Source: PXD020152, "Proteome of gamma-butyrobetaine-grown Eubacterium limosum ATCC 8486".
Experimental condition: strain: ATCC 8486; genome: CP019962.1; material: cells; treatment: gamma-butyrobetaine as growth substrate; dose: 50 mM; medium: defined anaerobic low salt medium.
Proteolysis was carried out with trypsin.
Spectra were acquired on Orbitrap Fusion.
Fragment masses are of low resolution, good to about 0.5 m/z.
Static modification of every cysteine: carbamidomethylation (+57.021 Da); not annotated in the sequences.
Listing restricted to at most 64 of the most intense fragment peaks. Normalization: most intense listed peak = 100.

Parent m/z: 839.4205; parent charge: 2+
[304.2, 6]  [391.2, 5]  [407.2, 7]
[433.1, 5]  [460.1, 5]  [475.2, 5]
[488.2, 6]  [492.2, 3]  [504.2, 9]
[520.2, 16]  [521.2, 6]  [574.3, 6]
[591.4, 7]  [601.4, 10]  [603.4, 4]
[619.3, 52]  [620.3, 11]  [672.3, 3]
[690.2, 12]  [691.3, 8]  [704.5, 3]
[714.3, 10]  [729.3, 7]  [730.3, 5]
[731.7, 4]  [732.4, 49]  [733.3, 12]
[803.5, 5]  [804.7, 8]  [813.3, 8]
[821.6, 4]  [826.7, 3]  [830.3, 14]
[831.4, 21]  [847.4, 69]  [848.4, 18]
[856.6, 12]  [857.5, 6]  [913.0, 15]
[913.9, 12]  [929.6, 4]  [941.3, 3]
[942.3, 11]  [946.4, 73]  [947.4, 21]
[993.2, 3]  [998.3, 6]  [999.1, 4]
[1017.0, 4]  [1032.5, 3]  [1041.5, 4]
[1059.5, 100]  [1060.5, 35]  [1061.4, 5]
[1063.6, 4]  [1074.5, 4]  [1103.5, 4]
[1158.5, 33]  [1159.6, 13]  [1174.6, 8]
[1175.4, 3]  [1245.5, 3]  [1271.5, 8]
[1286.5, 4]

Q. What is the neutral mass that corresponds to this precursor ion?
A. 1676.826 Da, found by subtracting 1.00728 from the m/z and multiplying the difference by 2.

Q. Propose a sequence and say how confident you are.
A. YAGDLVLVDLDAEER
Confidence: 0.99
Other candidates: none

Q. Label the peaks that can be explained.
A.
m/z 304.2: y2
m/z 407.2: b4
m/z 433.1: y3
m/z 492.2: a5
m/z 504.2: y4
m/z 520.2: b5
m/z 521.2: b5 13C
m/z 591.4: a6
m/z 601.4: b6-H2O or y5-H2O
m/z 619.3: y5 or b6
m/z 714.3: b7-H2O or y6-H2O
m/z 732.4: b7 or y6
m/z 803.5: a8
m/z 813.3: b8-H2O
m/z 831.4: b8
m/z 847.4: y7
m/z 848.4: y7 13C
m/z 946.4: y8
m/z 947.4: y8 13C
m/z 1059.5: y9
m/z 1060.5: y9 13C
m/z 1158.5: y10
m/z 1159.6: y10 13C
m/z 1174.6: b11
m/z 1175.4: b11 13C
m/z 1245.5: b12
m/z 1271.5: y11